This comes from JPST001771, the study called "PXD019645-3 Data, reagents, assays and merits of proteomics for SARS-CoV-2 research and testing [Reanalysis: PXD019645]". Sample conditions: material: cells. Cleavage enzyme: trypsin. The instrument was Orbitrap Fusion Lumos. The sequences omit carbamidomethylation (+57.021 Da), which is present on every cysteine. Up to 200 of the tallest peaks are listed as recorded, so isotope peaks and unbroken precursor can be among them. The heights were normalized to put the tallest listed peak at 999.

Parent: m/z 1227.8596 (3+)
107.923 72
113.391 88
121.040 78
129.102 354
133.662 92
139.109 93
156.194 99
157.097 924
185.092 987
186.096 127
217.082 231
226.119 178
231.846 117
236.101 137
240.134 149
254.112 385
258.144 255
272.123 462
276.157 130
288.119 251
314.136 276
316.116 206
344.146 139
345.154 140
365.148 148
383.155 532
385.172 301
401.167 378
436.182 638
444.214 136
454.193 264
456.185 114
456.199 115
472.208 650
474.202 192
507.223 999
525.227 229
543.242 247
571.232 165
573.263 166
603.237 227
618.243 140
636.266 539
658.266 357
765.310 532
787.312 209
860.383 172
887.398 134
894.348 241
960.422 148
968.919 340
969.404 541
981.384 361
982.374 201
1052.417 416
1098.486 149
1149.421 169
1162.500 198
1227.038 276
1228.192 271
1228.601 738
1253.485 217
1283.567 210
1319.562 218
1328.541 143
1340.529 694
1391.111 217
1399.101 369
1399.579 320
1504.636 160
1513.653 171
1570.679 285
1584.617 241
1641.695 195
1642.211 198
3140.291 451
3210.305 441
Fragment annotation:
| m/z | ion |
|---|---|
| 129.102 | y1-H2O |
| 157.097 | a2 |
| 185.092 | b2 |
| 186.096 | b2 iso1 |
| 217.082 | int(SE) |
| 226.119 | int(PQ) |
| 254.112 | y4²⁺ |
| 258.144 | y2-H2O |
| 272.123 | b3 |
| 276.157 | y2 |
| 288.119 | int(SEA) |
| 314.136 | int(PSE) |
| 316.116 | int(ADE) |
| 344.146 | int(DEV) |
| 383.155 | y6²⁺ |
| 385.172 | int(PSEA) |
| 401.167 | b4 |
| 436.182 | y3 |
| 454.193 | b5-H2O |
| 472.208 | b5 |
| 474.202 | int(CALE) |
| 507.223 | y4 |
| 525.227 | b6-H2O |
| 543.242 | b6 |
| 571.232 | int(PSEAAD) |
| 618.243 | y5-H2O |
| 636.266 | y5 |
| 658.266 | b7 |
| 765.310 | y6 |
| 787.312 | b8 |
| 894.348 | y7 |
| 968.919 | y17²⁺ |
| 981.384 | y8 |
| 1052.417 | y9 |
| 1098.486 | b20-NH3²⁺ |
| 1149.421 | y10-NH3 |
| 1162.500 | b21-H2O²⁺ |
| 1253.485 | y11 |
| 1340.529 | y12 |
Candidate sequences:
  SPSEAADEVCALEEKEPQKNESSNASEEEACEK, 0.99
Modified residues: only the fixed ones
Precursor mass error: -0.2 ppm
Matched intensity: 64%
Bond coverage: 18 of 32
Residues the ladder does not order: S1-P2, V9-E16, P17-E21, S23-N24, E32-K33